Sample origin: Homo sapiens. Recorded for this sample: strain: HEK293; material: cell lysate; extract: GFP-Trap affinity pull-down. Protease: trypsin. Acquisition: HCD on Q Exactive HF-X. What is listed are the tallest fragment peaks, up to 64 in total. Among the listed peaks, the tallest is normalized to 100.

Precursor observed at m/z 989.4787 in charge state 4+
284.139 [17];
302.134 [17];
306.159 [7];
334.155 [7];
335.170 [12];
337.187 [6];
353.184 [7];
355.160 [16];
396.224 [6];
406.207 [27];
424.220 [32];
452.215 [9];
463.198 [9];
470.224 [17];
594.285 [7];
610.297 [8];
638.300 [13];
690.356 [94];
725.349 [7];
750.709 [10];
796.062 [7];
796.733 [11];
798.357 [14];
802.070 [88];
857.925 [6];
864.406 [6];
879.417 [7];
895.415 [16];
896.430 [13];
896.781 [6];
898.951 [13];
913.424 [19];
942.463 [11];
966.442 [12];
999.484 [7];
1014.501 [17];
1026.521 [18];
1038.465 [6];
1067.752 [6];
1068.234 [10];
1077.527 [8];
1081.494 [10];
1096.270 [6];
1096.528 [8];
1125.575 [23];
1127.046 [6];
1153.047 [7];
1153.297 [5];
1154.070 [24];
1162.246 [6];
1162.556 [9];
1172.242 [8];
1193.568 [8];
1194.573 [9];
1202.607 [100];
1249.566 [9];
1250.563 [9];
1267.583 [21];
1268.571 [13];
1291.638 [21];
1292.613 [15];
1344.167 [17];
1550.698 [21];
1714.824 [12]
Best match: TEAPAPASSTPQEPWPGPTAPSPTSRPPWAVDPAFAER via the M+1 peak, 0.80; alternatively TEAPAPASSTPQ(deam)EPWPGPTAPSPTSRPPWAVDPAFAER, 0.10
A deamidated peptide is hard to tell from a heavier isotope of the unmodified one.
Source protein: PDZ and LIM domain protein 7 (PDLIM7, Q9NR12)
Position in protein: 196-233
Organism: Homo sapiens
Explained peaks (top candidate): y6 = 690.36 | y16++ = 898.95 | y17++ = 942.46 | y19++ = 1026.52 | y21++ = 1125.58 | y21+++ = 750.71 | y22++ = 1154.07 | y23++ = 1202.61 | y23+++ = 802.07 | y25++ = 1344.17 | y28+++ = 1014.50 | y33+++ = 1162.25 | b3 = 302.13 | b5 = 470.22 | b8 = 725.35 | b10 = 913.42 | b13 = 1267.58 | b15 = 1550.70 | b5-H2O = 452.22 | b10-H2O = 895.42 | b13-H2O = 1249.57 | b13-NH3 = 1250.56 | int PW = 284.14 | int APAP = 337.19 | int PGPT = 353.18 | int PQE = 355.16 | int PAPAS = 424.22